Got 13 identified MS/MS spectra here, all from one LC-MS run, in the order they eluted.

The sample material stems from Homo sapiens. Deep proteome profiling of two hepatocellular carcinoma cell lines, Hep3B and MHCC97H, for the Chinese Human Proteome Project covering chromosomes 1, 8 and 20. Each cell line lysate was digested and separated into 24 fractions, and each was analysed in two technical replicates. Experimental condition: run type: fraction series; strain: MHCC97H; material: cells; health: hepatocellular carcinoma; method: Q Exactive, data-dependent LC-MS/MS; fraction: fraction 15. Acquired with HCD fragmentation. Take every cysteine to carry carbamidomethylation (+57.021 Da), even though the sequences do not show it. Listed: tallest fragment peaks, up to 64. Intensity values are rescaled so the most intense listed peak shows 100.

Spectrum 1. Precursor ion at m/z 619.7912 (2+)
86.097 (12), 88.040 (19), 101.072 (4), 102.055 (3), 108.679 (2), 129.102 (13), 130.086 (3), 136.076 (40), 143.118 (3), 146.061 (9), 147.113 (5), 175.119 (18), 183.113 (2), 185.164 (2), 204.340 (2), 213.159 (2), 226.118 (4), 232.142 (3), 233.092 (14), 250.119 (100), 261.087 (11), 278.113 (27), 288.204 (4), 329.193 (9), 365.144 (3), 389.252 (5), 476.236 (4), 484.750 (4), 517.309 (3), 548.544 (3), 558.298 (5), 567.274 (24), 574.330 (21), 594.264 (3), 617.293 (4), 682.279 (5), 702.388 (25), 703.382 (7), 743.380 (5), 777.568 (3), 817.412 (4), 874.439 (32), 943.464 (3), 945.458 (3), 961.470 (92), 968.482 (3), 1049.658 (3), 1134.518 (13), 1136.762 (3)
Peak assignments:
175.12 → y1
288.20 → y2
389.25 → y3
517.31 → y4
574.33 → y5
702.39 → y6
817.41 → y7
874.44 → y8
961.47 → y9
278.11 → b2
365.14 → b3
943.46 → y9-H2O
261.09 → b2-NH3
250.12 → a2
86.10 → immonium L/I
88.04 → immonium D
101.07 → immonium Q
136.08 → immonium Y
Putative peptide: NYSGDQGQTIR
Est. probability: 99%
Formula: C50H79N17O20
Calculated mass: 1237.5687 Da
Explained intensity: 71%
Bonds covered: 9 of 10
Observed mass: 1237.568 Da

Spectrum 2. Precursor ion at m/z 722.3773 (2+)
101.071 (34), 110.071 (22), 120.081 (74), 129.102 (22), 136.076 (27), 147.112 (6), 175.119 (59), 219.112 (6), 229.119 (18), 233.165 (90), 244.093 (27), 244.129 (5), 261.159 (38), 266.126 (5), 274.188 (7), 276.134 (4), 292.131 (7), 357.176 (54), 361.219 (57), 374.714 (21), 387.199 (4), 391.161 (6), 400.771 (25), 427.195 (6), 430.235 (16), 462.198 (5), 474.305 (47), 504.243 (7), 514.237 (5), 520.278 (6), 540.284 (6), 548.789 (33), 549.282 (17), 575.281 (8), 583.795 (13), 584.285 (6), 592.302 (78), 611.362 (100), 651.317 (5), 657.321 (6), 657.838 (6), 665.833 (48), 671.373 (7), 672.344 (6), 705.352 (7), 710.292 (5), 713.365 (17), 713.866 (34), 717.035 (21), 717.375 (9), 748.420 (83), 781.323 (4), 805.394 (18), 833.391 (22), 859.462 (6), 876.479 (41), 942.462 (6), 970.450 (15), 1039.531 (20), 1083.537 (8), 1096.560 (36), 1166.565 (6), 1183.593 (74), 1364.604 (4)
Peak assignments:
175.12 → y1
274.19 → y2
361.22 → y3
474.31 → y4
611.36 → y5
748.42 → y6
374.71 → y6++
876.48 → y7
1039.53 → y8
520.28 → y8++
1096.56 → y9
548.79 → y9++
1183.59 → y10
592.30 → y10++
665.83 → y11++
261.16 → b2
833.39 → b7
970.45 → b8
1083.54 → b9
859.46 → y7-NH3
430.24 → y7-NH3++
1166.57 → y10-NH3
583.80 → y10-NH3++
657.32 → y11-NH3++
387.20 → b4-H2O
233.17 → a2
805.39 → a7
942.46 → a8
713.37 → parent-H2O++
713.87 → parent-NH3++
266.13 → int QH
292.13 → int YQ
101.07 → immonium Q
110.07 → immonium H
120.08 → immonium F
136.08 → immonium Y
Putative peptide: LFSGYQHHLSVR
Est. probability: 99%
Formula: C66H98N20O17
Calculated mass: 1442.7419 Da
Explained intensity: 79%
Bonds covered: 11 of 11
Observed mass: 1442.740 Da

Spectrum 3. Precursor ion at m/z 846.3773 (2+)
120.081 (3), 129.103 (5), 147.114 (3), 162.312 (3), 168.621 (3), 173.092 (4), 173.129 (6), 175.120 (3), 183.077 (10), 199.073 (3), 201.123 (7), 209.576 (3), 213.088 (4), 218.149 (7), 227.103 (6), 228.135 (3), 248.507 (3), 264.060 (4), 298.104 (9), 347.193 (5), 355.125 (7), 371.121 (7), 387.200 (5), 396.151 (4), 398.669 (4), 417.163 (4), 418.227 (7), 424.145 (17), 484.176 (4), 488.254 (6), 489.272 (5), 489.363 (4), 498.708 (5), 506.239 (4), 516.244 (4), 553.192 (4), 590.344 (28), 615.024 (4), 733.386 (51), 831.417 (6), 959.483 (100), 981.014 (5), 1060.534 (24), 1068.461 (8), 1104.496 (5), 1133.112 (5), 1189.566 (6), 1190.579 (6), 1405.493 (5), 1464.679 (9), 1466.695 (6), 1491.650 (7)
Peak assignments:
147.11 → y1
218.15 → y2
347.19 → y3
418.23 → y4
489.27 → y5
733.39 → y7
959.48 → y9
1060.53 → y10
1189.57 → y11
129.10 → y1-H2O
201.12 → y2-NH3
227.10 → int PE
387.20 → int PFAA
516.24 → int PFAAE
120.08 → immonium F
1190.58 → y11 isotope
Putative peptide: [Carbamyl]-EADGSETPEPFAAEAK
Est. probability: 99%
Formula: C71H106N18O30
Calculated mass: 1690.7322 Da
Explained intensity: 53%
Bonds covered: 9 of 15
Observed mass: 1690.740 Da

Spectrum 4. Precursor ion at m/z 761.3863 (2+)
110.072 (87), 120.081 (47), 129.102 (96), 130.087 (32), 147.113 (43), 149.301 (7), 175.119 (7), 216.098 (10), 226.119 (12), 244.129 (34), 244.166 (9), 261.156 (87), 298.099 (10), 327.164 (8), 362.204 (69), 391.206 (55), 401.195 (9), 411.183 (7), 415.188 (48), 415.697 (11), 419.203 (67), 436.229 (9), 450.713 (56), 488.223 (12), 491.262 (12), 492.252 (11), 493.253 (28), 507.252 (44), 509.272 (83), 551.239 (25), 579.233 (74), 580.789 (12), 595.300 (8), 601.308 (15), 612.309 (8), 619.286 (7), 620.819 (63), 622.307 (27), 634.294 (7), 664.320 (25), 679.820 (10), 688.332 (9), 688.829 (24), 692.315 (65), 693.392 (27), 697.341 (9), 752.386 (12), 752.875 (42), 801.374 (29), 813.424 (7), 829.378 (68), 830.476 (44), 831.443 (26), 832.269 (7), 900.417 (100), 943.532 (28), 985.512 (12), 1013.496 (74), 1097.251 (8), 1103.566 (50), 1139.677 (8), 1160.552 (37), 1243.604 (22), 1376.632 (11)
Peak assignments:
147.11 → y1
261.16 → y2
362.20 → y3
509.27 → y4
693.39 → y6
943.53 → y8
1103.57 → y9
620.82 → y10++
419.20 → b4
579.23 → b5
692.32 → b6
829.38 → b7
415.19 → b7++
900.42 → b8
450.71 → b8++
1013.50 → b9
507.25 → b9++
1160.55 → b10
580.79 → b10++
688.33 → b12++
129.10 → y1-H2O
130.09 → y1-NH3
244.13 → y2-NH3
491.26 → y4-H2O
492.25 → y4-NH3
813.42 → y7-NH3
612.31 → y10-NH3++
401.20 → b4-H2O
1243.60 → b11-H2O
622.31 → b11-H2O++
679.82 → b12-NH3++
391.21 → a4
551.24 → a5
664.32 → a6
752.39 → parent-H2O++
752.88 → parent-NH3++
216.10 → int TN
411.18 → int HCI
110.07 → immonium H
120.08 → immonium F
Putative peptide: [Gln->pyro-Glu]-QAVHCIHAIFTNK
Est. probability: 99%
Formula: C68H104N20O18S
Calculated mass: 1520.7558 Da
Explained intensity: 84%
Bonds covered: 10 of 12
Observed mass: 1520.758 Da

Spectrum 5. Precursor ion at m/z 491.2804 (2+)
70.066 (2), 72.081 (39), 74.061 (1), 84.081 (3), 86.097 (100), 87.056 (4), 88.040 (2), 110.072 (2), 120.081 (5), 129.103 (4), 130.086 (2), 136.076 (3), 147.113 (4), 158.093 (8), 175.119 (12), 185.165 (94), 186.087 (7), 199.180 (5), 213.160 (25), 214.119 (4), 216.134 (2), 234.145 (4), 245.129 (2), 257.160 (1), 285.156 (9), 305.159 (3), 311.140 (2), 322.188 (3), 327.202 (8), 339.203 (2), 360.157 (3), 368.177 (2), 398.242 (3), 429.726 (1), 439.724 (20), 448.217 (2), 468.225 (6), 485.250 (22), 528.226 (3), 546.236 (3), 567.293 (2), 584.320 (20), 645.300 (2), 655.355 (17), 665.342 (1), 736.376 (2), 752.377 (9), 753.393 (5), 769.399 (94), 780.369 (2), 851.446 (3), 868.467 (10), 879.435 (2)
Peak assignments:
175.12 → y1
322.19 → y2
485.25 → y3
584.32 → y4
655.36 → y5
769.40 → y6
868.47 → y7
213.16 → b2
327.20 → b3
398.24 → b4
158.09 → y1-NH3
305.16 → y2-NH3
468.23 → y3-NH3
567.29 → y4-NH3
752.38 → y6-NH3
851.45 → y7-NH3
185.17 → a2
186.09 → int NA
214.12 → int VN
285.16 → int VNA
311.14 → int YF
448.22 → int NAVY
72.08 → immonium V
86.10 → immonium L/I
87.06 → immonium N
120.08 → immonium F
136.08 → immonium Y
Putative peptide: LVNAVYFR
Est. probability: 99%
Formula: C47H72N12O11
Calculated mass: 980.5444 Da
Explained intensity: 86%
Bonds covered: 7 of 7
Observed mass: 980.546 Da

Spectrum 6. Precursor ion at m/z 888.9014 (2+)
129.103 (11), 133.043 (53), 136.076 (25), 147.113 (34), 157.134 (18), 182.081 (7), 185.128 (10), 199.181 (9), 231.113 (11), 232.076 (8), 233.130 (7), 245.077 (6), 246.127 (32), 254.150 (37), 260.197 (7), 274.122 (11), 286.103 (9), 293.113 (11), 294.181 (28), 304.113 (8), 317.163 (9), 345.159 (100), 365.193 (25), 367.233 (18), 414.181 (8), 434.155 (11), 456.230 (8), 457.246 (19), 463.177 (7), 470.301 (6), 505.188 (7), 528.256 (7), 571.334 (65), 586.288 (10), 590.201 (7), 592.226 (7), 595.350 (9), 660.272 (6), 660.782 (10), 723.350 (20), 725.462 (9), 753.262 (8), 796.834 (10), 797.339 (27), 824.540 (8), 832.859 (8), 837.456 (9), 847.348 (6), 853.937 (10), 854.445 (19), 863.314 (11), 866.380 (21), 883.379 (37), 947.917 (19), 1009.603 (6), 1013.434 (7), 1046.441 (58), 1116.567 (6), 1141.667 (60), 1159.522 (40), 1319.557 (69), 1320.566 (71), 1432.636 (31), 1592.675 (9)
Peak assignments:
147.11 → y1
294.18 → y2
457.25 → y3
586.29 → y4
723.35 → y5
883.38 → y6
1046.44 → y7
1159.52 → y8
1319.56 → y9
660.27 → y9++
1432.64 → y10
1592.68 → y11
796.83 → y11++
185.13 → b2
345.16 → b3
1320.57 → b10
660.78 → b10++
129.10 → y1-H2O
157.13 → a2
317.16 → a3
232.08 → int AC
246.13 → int CL-CO
274.12 → int CL
293.11 → int EY
434.16 → int CLC
505.19 → int ACLC
590.20 → int YCHE
133.04 → immonium C(cam)
136.08 → immonium Y
Putative peptide: LACLCLYCHEYFK
Est. probability: 99%
Formula: C80H117N19O21S3
Calculated mass: 1775.7834 Da
Explained intensity: 61%
Bonds covered: 11 of 12
Observed mass: 1775.788 Da

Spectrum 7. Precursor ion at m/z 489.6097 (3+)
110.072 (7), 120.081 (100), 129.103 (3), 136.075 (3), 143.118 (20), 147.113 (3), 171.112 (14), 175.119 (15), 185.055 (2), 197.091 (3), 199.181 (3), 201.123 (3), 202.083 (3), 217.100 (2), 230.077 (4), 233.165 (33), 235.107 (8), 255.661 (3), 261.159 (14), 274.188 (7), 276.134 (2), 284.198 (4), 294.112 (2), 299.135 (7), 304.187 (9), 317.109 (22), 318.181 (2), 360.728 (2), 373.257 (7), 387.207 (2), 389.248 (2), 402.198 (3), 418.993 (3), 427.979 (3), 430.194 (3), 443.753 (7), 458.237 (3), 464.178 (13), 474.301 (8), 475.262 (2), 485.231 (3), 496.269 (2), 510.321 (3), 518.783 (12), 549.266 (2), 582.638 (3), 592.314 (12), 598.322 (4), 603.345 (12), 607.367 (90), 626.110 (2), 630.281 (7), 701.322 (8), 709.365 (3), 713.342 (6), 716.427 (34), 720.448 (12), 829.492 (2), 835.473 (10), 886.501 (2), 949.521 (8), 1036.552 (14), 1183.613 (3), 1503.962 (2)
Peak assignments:
175.12 → y1
274.19 → y2
373.26 → y3
510.32 → y4
255.66 → y4++
607.37 → y5
304.19 → y5++
720.45 → y6
360.73 → y6++
835.47 → y7
949.52 → y8
475.26 → y8++
1036.55 → y9
518.78 → y9++
1183.61 → y10
592.31 → y10++
171.11 → b2
284.20 → b3
143.12 → a2
202.08 → int SN
230.08 → int ND
233.17 → int LF-CO
235.11 → int FS
261.16 → int LF
317.11 → int SND
318.18 → int GLF
430.19 → int SNDI
464.18 → int FSND
110.07 → immonium H
120.08 → immonium F
Putative peptide: LGLFSNDIPHVVR
Est. probability: 99%
Formula: C67H107N19O18
Calculated mass: 1465.8041 Da
Explained intensity: 74%
Bonds covered: 11 of 12
Observed mass: 1465.807 Da

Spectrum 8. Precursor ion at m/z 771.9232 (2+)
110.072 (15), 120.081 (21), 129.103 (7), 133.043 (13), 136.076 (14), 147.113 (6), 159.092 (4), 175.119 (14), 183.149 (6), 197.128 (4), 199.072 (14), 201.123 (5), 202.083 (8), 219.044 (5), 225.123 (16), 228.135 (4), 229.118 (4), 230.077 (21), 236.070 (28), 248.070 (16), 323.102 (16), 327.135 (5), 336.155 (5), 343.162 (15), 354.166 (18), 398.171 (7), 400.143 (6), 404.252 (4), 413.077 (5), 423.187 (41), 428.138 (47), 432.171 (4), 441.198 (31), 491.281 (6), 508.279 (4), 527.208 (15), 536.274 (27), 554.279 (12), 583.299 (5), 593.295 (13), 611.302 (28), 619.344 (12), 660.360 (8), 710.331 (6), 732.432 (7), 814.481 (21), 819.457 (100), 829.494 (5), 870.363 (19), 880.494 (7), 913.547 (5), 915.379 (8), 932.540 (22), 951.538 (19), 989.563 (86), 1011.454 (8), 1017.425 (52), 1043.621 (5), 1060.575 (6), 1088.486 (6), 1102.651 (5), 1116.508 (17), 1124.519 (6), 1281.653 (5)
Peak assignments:
147.11 → y1
404.25 → y4
491.28 → y5
619.34 → y6
732.43 → y7
819.46 → y8
932.54 → y9
989.56 → y10
1102.65 → y11
225.12 → b2
354.17 → b3
441.20 → b4
554.28 → b5
611.30 → b6
129.10 → y1-H2O
336.16 → b3-H2O
423.19 → b4-H2O
536.27 → b5-H2O
593.30 → b6-H2O
197.13 → a2
201.12 → int SL
Putative peptide: [Gln->pyro-Glu]-QLESLGISLQSSGIK
Est. probability: 99%
Formula: C67H115N17O24
Calculated mass: 1541.8301 Da
Explained intensity: 47%
Bonds covered: 11 of 14
Observed mass: 1541.832 Da

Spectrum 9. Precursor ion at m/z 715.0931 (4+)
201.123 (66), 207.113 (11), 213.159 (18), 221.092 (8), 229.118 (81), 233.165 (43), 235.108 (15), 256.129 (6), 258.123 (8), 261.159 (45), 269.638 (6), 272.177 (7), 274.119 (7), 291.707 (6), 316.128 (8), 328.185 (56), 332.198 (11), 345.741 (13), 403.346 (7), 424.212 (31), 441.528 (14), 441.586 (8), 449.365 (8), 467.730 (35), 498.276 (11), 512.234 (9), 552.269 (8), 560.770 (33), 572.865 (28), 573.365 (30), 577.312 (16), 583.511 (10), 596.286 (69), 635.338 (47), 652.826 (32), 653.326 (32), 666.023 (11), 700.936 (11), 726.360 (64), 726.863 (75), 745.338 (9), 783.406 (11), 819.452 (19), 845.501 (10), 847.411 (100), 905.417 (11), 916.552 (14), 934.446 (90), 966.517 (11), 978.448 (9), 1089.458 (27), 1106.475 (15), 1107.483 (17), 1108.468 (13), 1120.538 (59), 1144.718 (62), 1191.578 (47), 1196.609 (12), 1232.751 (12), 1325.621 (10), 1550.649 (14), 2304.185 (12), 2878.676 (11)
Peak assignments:
498.28 → y4
635.34 → y5
847.41 → y7
424.21 → y7++
934.45 → y8
467.73 → y8++
1120.54 → y9
560.77 → y9++
1191.58 → y10
596.29 → y10++
652.83 → y11++
726.36 → y12++
229.12 → b2
1106.48 → b10
1089.46 → b10-NH3
201.12 → a2
221.09 → int GY
233.17 → int IF-CO
258.12 → int AW
261.16 → int IF
274.12 → int WS
316.13 → int EW
332.20 → int FIA
653.33 → y11++ isotope
726.86 → y12++ isotope
1107.48 → b10 isotope
Putative peptide: LDSQNAQGYEWIFIAWSPDHSHVR picked at isotope +1
Est. probability: 90%
Formula: C130H182N36O38
Calculated mass: 2855.3416 Da
Explained intensity: 66%
Bonds covered: 10 of 23
Observed mass: 2856.343 Da (M+1 peak)

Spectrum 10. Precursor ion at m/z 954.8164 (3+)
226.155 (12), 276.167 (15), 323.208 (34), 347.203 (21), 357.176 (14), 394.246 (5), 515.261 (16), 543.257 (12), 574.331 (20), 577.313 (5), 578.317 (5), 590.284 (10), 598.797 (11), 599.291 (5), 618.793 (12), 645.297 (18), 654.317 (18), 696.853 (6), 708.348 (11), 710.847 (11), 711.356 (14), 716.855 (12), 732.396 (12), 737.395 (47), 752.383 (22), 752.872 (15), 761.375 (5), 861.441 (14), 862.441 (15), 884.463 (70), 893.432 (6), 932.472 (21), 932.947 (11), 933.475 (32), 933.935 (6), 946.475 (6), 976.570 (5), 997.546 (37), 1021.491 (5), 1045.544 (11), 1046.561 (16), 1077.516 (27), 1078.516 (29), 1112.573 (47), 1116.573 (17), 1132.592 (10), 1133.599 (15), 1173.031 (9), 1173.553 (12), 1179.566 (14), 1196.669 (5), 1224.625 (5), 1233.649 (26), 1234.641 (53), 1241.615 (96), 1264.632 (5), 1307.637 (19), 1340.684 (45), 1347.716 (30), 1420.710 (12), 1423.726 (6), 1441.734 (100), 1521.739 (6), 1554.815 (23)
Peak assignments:
276.17 → y2
347.20 → y3
574.33 → y5
737.40 → y6
884.46 → y7
997.55 → y8
1112.57 → y9
1241.62 → y10
1340.68 → y11
1441.73 → y12
1554.82 → y13
394.25 → b4
893.43 → b9
1021.49 → b10
1078.52 → b11
1179.57 → b12
590.28 → b12++
654.32 → b13++
1420.71 → b14
710.85 → b14++
1521.74 → b15
761.38 → b15++
932.95 → b18++
1423.73 → y12-H2O
752.87 → b15-NH3++
226.16 → int PK
323.21 → int PPK
Putative peptide: APPKPCAGNQGTQITVEDLFYNIATR picked at isotope +1
Est. probability: 90%
Formula: C125H197N35O40S
Calculated mass: 2860.4178 Da
Explained intensity: 57%
Bonds covered: 16 of 25
Observed mass: 2861.427 Da (M+1 peak)

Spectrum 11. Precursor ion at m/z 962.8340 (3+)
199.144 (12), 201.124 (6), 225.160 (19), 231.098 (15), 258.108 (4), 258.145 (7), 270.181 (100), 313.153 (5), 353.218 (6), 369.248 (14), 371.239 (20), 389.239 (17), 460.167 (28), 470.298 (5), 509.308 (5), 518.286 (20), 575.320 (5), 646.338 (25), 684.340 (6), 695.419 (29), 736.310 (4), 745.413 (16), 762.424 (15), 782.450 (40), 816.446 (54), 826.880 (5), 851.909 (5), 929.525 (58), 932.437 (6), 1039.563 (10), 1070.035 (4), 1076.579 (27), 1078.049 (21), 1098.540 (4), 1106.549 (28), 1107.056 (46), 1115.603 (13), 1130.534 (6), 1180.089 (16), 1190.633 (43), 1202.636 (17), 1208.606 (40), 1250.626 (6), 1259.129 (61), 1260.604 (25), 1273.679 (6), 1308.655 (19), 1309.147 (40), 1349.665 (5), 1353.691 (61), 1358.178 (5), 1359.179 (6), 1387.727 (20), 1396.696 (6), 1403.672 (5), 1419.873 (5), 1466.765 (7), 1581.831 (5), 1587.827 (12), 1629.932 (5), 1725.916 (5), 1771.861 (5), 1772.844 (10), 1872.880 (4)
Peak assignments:
389.24 → y3
518.29 → y4
646.34 → y5
745.41 → y6
816.45 → y7
929.53 → y8
1115.60 → y9
1202.64 → y10
1273.68 → y11
1387.73 → y12
1587.83 → y14
1078.05 → y19++
1106.55 → y20++
1180.09 → y21++
1208.61 → y22++
1259.13 → y23++
1308.66 → y24++
1358.18 → y25++
270.18 → b3
369.25 → b4
470.30 → b5
258.15 → y2-H2O
1250.63 → y23-NH3++
1349.67 → y25-NH3++
509.31 → b6-H2O
199.14 → int VV
201.12 → int VT
258.11 → int QE
1107.06 → y20++ isotope
1309.15 → y24++ isotope
Putative peptide: AVVVTGFGPFGEHTVNASWIAVQELEK picked at isotope +1
Est. probability: 90%
Formula: C133H201N33O39
Calculated mass: 2884.4759 Da
Explained intensity: 61%
Bonds covered: 18 of 26
Observed mass: 2885.480 Da (M+1 peak)
Probably mixed in: TENDIYNFFSPLNPVR/2 at m/z 963.47, with b2 231.10, y3 371.24, b4 460.17, y6 695.42, b6 736.31, y7 782.45, y10 1190.63, y11 1353.69

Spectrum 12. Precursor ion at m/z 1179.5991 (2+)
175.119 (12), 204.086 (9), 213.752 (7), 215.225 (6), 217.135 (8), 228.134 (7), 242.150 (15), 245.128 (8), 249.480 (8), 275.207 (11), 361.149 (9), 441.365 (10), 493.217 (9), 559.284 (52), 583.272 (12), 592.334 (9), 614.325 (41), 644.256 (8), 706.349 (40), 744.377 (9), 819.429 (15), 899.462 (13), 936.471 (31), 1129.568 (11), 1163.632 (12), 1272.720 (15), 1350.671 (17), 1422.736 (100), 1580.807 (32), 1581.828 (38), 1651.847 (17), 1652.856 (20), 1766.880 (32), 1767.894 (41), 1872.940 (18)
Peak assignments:
175.12 → y1
559.28 → y5
819.43 → y7
1422.74 → y12
1580.81 → y14
1766.88 → y16
242.15 → b2
706.35 → b6
1651.85 → b15
217.14 → int FP-CO
245.13 → int FP
1652.86 → b15 isotope
1767.89 → y16 isotope
Putative peptide: LQSYVDAGTPMYLVIFPEGTR picked at isotope +1
Est. probability: 90%
Formula: C108H165N25O32S
Calculated mass: 2356.1773 Da
Explained intensity: 56%
Bonds covered: 9 of 20
Observed mass: 2357.184 Da (M+1 peak)

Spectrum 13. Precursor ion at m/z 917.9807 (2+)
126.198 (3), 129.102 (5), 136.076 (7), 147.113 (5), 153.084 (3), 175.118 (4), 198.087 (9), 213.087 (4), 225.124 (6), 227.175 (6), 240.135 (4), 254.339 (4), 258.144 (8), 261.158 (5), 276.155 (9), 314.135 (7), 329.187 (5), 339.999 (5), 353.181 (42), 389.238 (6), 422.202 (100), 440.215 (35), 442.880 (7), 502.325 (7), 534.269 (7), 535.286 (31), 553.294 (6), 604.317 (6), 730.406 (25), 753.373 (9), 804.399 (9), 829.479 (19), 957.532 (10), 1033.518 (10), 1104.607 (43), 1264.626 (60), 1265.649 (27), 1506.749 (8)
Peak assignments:
147.11 → y1
276.16 → y2
389.24 → y3
502.33 → y4
730.41 → y6
829.48 → y7
957.53 → y8
1104.61 → y9
1264.63 → y10
129.10 → y1-H2O
258.14 → y2-H2O
225.12 → b2-NH3
353.18 → b3-NH3
440.22 → b4-NH3
553.29 → b5-NH3
227.18 → int LL
Putative peptide: QIQSLCFQVNNLLEK picked at isotope +1
Est. probability: 90%
Formula: C80H132N22O25S
Calculated mass: 1832.9455 Da
Explained intensity: 51%
Bonds covered: 9 of 14
Observed mass: 1833.947 Da (M+1 peak)